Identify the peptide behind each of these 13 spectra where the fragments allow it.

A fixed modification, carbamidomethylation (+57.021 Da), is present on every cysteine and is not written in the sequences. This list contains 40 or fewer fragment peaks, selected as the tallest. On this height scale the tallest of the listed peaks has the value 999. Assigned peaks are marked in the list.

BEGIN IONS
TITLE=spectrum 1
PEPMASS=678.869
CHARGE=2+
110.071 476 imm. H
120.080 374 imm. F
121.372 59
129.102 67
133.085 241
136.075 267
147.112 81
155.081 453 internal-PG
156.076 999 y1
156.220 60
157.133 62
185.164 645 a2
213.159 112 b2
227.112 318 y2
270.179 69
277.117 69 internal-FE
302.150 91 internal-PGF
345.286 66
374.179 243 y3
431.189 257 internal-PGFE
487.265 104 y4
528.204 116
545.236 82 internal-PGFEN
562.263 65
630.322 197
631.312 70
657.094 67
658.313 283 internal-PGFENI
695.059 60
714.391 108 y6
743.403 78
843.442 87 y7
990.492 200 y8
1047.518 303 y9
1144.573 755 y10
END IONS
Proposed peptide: VLPGFENILFAH (99%)
PTMs: none
Intensity explained: 79%
Measured neutral mass: 1355.723 Da
Specificity: one end was not made by the enzyme

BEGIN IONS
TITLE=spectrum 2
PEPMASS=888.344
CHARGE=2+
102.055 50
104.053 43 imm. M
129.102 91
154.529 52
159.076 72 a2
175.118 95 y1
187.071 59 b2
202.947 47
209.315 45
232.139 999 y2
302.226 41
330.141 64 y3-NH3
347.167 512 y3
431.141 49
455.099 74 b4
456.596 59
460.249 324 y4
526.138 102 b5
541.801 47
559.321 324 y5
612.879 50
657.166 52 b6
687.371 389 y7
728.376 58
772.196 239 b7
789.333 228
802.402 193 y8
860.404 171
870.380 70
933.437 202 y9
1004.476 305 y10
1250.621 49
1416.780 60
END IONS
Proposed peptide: DAEDAMDAMDGAVLDGR, carrying an aluminium ion in place of three protons (+23.958 Da) at an undetermined site (90%)
Measured neutral mass: 1774.673 Da

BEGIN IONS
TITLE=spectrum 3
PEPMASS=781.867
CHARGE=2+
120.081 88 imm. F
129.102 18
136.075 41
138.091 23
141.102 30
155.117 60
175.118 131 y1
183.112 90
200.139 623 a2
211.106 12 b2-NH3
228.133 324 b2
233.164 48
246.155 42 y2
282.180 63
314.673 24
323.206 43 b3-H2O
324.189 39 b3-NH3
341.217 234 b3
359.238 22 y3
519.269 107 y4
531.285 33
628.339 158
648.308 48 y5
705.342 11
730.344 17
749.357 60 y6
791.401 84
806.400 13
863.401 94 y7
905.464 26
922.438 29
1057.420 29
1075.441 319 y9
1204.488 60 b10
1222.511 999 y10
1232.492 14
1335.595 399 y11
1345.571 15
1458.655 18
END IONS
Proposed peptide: NLLFN(-17.03)DNTECLAR (70%) or anything else (30%)
Measured neutral mass: 1561.719 Da

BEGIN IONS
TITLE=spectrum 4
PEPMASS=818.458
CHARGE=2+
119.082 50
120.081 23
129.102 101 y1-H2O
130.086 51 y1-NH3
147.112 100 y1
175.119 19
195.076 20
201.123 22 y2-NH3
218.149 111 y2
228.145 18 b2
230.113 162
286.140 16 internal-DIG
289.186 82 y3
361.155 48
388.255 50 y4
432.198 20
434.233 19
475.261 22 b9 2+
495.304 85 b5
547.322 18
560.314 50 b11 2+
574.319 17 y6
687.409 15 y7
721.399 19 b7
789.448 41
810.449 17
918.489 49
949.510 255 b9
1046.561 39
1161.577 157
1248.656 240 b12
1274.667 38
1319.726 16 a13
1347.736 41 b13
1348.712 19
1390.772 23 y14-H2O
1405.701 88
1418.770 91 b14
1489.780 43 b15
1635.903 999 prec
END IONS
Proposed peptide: RAPGLPELDIGEVAAK (99%)
PTMs: none
Intensity explained: 75%
Measured neutral mass: 1634.901 Da
Specificity: one end was not made by the enzyme

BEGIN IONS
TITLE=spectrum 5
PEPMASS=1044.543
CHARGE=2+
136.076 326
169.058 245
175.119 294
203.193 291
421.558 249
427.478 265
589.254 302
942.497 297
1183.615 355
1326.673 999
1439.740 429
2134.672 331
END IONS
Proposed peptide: none found
Measured neutral mass: 2087.071 Da

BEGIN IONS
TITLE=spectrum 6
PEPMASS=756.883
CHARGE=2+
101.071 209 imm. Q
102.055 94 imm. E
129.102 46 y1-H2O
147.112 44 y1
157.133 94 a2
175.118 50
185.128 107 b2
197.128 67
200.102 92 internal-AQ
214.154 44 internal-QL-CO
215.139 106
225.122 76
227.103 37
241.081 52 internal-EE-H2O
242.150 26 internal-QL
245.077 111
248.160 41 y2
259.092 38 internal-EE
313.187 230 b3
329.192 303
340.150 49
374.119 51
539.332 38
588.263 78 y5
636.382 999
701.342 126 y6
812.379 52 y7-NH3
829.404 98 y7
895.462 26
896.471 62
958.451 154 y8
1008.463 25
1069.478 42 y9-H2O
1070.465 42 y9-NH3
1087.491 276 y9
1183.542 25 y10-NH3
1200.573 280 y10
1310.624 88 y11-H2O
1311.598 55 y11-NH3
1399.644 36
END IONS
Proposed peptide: IAQLEEQLD(-18.01)NETK (80%) or IAQLEEQLDNE(-18.01)TK (10%)
The peaks do not settle the modification site.
Measured neutral mass: 1511.751 Da

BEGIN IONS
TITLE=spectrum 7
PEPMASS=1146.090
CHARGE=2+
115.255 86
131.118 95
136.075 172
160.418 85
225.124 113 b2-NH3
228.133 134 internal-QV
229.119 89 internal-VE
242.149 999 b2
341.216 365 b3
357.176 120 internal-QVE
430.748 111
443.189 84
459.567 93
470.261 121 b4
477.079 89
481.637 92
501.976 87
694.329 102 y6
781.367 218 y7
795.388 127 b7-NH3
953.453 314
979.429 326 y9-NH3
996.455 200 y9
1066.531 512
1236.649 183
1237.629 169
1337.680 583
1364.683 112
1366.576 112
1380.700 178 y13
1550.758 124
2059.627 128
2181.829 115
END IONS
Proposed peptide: LQVELDNVTGLLSQSDSK(+43.01)SSK (30%) or LQVELDNVTGLLSQSDSKSSK(+43.01) (5%) or anything else (65%)
The peaks do not settle the modification site.
Measured neutral mass: 2290.165 Da

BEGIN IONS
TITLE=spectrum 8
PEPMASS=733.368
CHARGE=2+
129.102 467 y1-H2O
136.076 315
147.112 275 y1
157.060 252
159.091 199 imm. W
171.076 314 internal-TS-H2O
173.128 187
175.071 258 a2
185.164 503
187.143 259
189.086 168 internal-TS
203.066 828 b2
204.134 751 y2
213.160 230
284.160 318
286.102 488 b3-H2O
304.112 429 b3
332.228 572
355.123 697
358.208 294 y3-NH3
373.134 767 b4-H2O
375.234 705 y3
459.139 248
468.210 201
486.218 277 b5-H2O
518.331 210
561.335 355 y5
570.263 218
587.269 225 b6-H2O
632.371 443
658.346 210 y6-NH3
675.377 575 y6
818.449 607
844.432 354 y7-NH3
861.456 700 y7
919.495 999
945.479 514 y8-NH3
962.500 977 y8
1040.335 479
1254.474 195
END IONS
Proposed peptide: SDTSLTWNSVK(+43.01)GK (90%)
PTMs: carbamylation on K11
Intensity explained: 59%
Measured neutral mass: 1464.721 Da

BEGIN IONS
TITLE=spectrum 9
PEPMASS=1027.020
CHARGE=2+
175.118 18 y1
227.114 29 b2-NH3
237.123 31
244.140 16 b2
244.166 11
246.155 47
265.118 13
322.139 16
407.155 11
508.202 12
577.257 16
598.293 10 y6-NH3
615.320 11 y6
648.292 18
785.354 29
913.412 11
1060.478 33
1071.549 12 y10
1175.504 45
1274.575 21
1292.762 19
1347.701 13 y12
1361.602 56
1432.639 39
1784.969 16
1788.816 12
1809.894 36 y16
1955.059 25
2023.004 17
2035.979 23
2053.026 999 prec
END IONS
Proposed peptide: SRPYMAYLQIQSPAGQSR (90%)
PTMs: none
Intensity explained: 69%
Measured neutral mass: 2052.025 Da
Specificity: one end was not made by the enzyme

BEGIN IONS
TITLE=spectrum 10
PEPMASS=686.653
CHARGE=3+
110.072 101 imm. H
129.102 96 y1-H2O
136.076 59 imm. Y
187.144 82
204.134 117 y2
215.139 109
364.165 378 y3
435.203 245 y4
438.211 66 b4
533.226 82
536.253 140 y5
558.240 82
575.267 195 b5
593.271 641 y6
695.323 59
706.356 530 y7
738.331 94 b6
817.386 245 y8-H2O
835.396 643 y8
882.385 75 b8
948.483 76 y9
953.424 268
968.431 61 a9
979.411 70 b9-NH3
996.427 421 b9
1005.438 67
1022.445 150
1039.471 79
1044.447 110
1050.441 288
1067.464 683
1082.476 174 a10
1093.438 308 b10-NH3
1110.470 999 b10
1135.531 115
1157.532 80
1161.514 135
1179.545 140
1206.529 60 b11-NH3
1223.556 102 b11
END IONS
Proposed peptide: (+43.01)-TGVHHYSGNNIELGTACGK (85%) or anything else (15%)
PTMs: carbamylation on the N-terminus
Intensity explained: 70%
Measured neutral mass: 2056.937 Da

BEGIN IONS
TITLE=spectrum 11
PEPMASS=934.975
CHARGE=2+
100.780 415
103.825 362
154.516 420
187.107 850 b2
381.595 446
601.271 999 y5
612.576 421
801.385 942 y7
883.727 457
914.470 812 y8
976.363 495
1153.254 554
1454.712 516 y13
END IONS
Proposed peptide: VSIDPESNIISIWN(-17.03)NGK (20%) or VSIDPESNIISIWNN(-17.03)GK (20%) or anything else (60%)
The peaks do not settle the modification site.
Measured neutral mass: 1867.935 Da

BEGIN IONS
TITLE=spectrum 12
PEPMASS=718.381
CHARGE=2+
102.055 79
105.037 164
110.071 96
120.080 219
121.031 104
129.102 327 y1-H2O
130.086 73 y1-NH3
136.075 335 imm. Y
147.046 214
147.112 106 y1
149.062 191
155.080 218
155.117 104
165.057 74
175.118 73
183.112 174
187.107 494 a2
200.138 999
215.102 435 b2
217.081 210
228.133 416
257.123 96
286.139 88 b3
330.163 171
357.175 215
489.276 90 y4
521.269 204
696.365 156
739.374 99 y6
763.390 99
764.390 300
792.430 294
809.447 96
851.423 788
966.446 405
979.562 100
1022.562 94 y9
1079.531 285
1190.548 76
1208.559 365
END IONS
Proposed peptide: DVAQGILSYGNK(+43.01)K (55%) or anything else (45%)
Measured neutral mass: 1434.747 Da

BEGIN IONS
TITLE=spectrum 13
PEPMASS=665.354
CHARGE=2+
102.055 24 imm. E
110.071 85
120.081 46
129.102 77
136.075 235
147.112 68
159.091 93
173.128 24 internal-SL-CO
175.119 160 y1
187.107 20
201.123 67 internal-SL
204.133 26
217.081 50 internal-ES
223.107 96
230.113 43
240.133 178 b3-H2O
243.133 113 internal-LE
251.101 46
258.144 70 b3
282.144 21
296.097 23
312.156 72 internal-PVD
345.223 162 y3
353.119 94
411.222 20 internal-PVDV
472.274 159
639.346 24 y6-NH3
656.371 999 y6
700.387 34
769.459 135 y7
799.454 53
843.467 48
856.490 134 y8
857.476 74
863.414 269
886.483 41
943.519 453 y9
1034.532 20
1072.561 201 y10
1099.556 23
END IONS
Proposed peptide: GSLESSIPVDVAR (99%)
PTMs: none
Intensity explained: 63%
Measured neutral mass: 1328.693 Da
Specificity: one end was not made by the enzyme

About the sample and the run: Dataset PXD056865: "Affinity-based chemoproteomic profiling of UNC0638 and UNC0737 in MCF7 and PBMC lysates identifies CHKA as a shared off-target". Material from Homo sapiens was analysed. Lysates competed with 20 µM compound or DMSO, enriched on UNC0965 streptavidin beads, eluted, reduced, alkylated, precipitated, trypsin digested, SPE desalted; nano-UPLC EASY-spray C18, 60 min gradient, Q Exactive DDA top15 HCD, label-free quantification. Digest: trypsin. Run on Q Exactive. Where isotope peaks gave a fragment's charge, it was converted to its singly charged m/z.